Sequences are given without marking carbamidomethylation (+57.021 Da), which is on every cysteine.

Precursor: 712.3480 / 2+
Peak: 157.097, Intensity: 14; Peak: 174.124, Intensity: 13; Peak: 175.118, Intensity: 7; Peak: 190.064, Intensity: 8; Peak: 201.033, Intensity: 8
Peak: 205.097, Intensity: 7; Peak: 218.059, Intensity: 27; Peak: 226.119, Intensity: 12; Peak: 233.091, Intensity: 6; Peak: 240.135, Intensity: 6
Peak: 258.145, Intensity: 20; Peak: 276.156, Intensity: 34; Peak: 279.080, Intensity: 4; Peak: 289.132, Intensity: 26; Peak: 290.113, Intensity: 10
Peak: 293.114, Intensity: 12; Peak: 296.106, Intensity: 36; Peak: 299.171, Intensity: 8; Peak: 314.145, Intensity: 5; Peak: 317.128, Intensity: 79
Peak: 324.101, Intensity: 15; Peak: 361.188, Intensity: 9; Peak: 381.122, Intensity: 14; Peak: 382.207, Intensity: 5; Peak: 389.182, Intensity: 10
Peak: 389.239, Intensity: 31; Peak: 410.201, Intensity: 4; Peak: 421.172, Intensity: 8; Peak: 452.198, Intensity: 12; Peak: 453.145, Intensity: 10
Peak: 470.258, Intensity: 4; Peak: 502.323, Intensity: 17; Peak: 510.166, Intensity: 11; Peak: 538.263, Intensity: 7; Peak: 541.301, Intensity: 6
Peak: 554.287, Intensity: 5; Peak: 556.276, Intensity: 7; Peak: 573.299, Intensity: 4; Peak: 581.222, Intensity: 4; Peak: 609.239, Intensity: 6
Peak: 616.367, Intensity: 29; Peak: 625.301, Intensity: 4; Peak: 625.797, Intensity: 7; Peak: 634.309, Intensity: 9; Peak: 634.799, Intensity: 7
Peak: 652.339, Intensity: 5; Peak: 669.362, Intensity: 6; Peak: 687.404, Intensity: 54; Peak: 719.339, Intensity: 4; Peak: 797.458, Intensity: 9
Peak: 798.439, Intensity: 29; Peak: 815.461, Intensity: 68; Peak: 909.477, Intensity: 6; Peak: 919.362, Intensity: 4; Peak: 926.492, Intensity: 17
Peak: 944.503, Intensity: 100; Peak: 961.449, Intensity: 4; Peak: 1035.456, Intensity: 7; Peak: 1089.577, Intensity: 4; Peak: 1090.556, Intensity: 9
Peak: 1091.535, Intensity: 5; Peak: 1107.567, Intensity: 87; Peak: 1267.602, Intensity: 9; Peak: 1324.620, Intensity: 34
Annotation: 276.156 is y2; 389.239 is y3; 502.323 is y4; 616.367 is y5; 687.404 is y6; 815.461 is y7; 944.503 is y8; 1107.567 is y9; 554.287 is y9^2+; 1267.602 is y10; 634.309 is y10^2+; 1324.620 is y11; 157.097 is b2; 317.128 is b3; 609.239 is b5; 1035.456 is b9; 258.145 is y2-H2O; 797.458 is y7-H2O; 798.439 is y7-NH3; 926.492 is y8-H2O; 625.301 is y10-H2O^2+; 289.132 is a3; 190.064 is int(GC-CO); 218.059 is int(GC); 293.114 is int(YE); 296.106 is int(CY-CO); 299.171 is int(ANL); 314.145 is int(QAN); 324.101 is int(CY); 381.122 is int(GCY); 421.172 is int(YEQ); 453.145 is int(CYE); 470.258 is int(NLLE); 510.166 is int(GCYE)
First choice: VGCYEQANLLEK, probability 99%
Mods: only the fixed ones | Elemental formula: C61H98N16O21S | Monoisotopic mass: 1422.6813 Da | Explained intensity: 81% | Bond coverage: 10 of 11 | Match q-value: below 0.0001 | Protein match: NADH-quinone oxidoreductase subunit F (nuoF, O66841) | Order not fixed by the main ion series: E11-K12

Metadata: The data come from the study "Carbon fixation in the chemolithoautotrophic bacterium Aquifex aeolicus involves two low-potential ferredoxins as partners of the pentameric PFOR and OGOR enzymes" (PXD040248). This sample is of Aquifex aeolicus origin. Experimental condition: strain: VF5; material: cells; medium: SME mineral medium with thiosulfate under H2/CO2; time: late exponential phase; extract: total protein extract (5% SDS), S-Trap digestion. Digested with trypsin. Tandem mass spectra were obtained on Q Exactive by means of HCD fragmentation.